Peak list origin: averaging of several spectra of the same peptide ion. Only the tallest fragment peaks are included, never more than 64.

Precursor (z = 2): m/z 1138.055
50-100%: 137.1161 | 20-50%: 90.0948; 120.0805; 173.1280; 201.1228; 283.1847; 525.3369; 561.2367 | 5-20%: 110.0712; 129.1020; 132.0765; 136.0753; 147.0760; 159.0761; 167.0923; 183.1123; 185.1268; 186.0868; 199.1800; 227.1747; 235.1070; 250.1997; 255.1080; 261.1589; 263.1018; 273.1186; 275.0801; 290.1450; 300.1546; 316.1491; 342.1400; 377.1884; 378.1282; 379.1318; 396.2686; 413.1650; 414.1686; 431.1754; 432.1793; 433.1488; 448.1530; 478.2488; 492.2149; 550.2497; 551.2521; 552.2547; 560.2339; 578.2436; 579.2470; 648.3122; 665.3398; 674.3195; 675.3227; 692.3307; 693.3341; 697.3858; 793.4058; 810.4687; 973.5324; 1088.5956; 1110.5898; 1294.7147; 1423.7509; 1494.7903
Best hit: SANC[Carboxymethyl]LK[Carboxymethyl]AEAIHYIGDLVQR[Carboxymethyl]
Confidence: 60%
Interpreted peaks: H immonium (110.07), Y immonium (136.08), b3 (273.12), b3-H2O (255.11), b2 (159.08), b10-H2O^2 (550.25)

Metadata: Sampled organism(s): Escherichia coli. Fragmentation was done with HCD.